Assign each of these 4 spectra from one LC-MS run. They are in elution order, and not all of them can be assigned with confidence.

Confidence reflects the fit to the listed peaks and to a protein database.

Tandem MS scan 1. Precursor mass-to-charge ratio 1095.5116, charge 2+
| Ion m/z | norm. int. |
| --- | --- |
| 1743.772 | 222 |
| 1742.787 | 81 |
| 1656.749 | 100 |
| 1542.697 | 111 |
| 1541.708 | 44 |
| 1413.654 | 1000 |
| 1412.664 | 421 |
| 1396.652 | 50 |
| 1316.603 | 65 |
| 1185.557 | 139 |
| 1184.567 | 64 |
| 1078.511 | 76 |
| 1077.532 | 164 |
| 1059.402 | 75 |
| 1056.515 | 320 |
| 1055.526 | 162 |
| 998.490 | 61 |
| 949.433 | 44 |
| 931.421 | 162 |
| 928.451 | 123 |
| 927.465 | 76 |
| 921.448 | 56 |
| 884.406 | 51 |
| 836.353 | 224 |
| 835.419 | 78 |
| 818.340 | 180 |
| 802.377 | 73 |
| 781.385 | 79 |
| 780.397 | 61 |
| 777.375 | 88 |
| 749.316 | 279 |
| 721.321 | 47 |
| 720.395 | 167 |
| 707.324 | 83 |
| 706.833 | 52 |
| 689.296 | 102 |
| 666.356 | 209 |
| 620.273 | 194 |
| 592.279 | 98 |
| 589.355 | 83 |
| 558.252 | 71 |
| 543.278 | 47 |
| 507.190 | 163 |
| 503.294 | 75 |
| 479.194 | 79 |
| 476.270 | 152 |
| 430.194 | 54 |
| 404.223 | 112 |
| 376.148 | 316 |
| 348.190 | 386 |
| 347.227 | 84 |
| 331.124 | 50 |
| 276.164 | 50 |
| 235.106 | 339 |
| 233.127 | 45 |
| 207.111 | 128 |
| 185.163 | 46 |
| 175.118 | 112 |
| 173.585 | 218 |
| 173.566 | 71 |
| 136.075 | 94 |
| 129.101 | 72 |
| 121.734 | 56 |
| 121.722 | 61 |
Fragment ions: 175.12 is y1+ | 276.16 is y2+ | 404.22 is y3+ | 503.29 is y4+ | 666.36 is y5+ | 781.39 is y6+ | 928.45 is y7+ | 1056.52 is y9+ | 1185.56 is y10+ | 1316.60 is y11+ | 1413.65 is y12+ | 707.32 is y12++ | 1542.70 is y13+ | 1656.75 is y14+ | 1743.77 is y15+ | 235.11 is b2+ | 348.19 is b3+ | 777.38 is b7+ | 207.11 is a2+ | 331.12 is internal SNE | 430.19 is internal VSNE | 136.08 is immonium Y
Shortlist: {"AYLVSNEPMEGAFN[Deamidated]YVQTR": "fairly high, 90%"}
Modified residues: deamidation on N14; Monoisotopic mass: 2189.0099 Da; Precursor mass error: -0.6 ppm

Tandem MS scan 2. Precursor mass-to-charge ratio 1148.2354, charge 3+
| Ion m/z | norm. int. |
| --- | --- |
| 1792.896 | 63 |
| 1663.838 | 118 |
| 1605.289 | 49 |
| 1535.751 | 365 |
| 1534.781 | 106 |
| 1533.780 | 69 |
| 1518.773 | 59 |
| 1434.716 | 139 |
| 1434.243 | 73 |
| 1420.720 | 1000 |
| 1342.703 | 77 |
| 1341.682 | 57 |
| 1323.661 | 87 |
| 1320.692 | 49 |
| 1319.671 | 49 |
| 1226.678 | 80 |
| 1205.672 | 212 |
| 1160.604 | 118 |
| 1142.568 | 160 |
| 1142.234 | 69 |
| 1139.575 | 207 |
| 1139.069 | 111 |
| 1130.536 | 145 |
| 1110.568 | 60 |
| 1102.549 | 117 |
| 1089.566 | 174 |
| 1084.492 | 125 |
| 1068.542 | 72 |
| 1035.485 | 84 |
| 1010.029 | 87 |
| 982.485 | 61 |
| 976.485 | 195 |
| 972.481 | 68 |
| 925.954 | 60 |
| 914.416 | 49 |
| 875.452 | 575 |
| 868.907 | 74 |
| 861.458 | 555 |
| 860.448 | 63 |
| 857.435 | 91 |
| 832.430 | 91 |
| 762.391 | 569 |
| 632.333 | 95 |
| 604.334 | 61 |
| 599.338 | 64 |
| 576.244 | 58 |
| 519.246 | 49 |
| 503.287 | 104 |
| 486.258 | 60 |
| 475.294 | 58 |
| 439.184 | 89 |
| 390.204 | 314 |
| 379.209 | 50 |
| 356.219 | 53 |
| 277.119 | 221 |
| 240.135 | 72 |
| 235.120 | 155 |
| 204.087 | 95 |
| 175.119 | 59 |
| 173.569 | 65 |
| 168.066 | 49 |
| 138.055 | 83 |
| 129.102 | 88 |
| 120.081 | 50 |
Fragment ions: 1205.67 is y10+ | 1342.70 is y11+ | 1434.72 is y24++ | 1102.55 is y28+++ | 235.12 is b2+ | 857.44 is b8+ | 129.10 is y1-H2O+ | 1142.23 is p-H2O+++ | 1142.57 is p-NH3+++ | 120.08 is immonium F
Shortlist: {"HPPENGKPNILNC[Trioxidation]YVTQFHPPHIEIQMLK": "very low, 30%"}

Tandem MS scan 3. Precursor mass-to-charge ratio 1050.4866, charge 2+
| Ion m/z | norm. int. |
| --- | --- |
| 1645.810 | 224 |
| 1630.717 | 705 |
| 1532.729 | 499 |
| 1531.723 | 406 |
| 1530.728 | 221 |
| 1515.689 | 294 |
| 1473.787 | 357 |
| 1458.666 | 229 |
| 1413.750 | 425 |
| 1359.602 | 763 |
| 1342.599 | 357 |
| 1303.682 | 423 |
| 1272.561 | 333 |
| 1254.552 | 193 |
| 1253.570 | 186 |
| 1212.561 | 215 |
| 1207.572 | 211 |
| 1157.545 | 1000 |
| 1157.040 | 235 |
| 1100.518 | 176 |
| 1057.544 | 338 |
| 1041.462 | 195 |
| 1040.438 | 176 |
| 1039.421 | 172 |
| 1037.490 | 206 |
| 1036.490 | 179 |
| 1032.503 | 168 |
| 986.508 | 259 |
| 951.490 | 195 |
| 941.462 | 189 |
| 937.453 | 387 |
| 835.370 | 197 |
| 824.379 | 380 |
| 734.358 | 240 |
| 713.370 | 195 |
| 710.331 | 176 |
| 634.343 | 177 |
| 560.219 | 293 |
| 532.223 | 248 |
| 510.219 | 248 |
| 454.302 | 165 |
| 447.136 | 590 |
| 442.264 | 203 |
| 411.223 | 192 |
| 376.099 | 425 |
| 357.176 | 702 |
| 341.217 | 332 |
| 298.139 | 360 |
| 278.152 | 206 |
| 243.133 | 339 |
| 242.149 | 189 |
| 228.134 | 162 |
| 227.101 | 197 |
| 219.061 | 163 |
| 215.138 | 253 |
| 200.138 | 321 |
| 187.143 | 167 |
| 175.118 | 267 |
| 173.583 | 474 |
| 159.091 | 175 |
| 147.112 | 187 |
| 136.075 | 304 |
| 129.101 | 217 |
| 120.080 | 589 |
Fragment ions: 175.12 is y1+ | 510.22 is y4+ | 710.33 is y6+ | 824.38 is y7+ | 937.45 is y8+ | 1100.52 is y9+ | 1157.55 is y10+ | 1272.56 is y11+ | 1359.60 is y12+ | 1458.67 is y13+ | 1515.69 is y14+ | 1630.72 is y15+ | 243.13 is b2+ | 357.18 is b3+ | 1254.55 is y11-H2O+ | 215.14 is a2+ | 136.08 is immonium Y
Shortlist: {"LENIN[Deamidated]GVSDGYLNSLC[Methylthio]SVR": "high, 99%"}
Modified residues: deamidation on N5 and methylthio (MMTS) blocking on C16; Monoisotopic mass: 2098.9663 Da; Precursor mass error: -3.7 ppm

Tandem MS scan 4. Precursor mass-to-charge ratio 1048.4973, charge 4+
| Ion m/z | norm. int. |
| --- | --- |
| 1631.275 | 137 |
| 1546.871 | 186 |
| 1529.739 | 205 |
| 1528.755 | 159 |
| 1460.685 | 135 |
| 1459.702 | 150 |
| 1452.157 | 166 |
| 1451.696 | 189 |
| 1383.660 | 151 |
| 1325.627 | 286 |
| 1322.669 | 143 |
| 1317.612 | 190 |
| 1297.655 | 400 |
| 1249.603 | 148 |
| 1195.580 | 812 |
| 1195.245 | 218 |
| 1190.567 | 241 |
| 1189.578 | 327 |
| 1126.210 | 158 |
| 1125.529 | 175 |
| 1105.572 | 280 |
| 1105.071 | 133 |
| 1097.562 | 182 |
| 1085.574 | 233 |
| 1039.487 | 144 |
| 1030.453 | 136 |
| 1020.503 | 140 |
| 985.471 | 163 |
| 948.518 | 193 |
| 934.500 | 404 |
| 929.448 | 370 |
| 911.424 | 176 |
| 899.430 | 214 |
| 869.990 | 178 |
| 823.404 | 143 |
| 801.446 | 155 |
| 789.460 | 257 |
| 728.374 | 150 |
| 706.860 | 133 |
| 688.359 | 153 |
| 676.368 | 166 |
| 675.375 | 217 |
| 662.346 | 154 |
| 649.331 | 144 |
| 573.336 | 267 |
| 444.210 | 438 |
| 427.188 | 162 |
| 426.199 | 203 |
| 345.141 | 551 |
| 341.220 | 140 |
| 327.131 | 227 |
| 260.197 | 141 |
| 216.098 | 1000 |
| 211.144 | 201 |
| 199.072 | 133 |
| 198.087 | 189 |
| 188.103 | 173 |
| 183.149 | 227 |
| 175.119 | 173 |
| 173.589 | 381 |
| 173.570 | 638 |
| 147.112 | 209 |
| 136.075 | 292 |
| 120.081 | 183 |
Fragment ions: 147.11 is y1+ | 260.20 is y2+ | 573.34 is y6+ | 688.36 is y7+ | 801.45 is y8+ | 948.52 is y9+ | 1085.57 is y10+ | 1297.66 is y12+ | 649.33 is y12++ | 823.40 is y15++ | 929.45 is y17++ | 1325.63 is y23++ | 1195.25 is y32+++ | 1249.60 is y33+++ | 216.10 is b2+ | 345.14 is b3+ | 444.21 is b4+ | 198.09 is b2-H2O+ | 199.07 is b2-NH3+ | 327.13 is b3-H2O+ | 426.20 is b4-H2O+ | 427.19 is b4-NH3+ | 188.10 is a2+ | 183.15 is internal PI-CO | 211.14 is internal PI | 120.08 is immonium F | 136.08 is immonium Y | 1195.58 is y32+++ M+1
Shortlist: {"NTEVYPILSSALHDPQYFEQPDSFNPDHFLDANGALK selected as M+1": "medium, 80%"}

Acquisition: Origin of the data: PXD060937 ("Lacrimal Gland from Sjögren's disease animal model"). Source species: Mus musculus. Experimental condition: material: lacrimal gland; strain: NOR/LtJ (NOD-derived); health: Sjögren's disease model (dry eye); time: 38 weeks of age; extract: urea lysate, S-Trap tryptic digest. Proteolysis was carried out with trypsin. Spectra from Orbitrap Fusion ETD, fragmentation method HCD.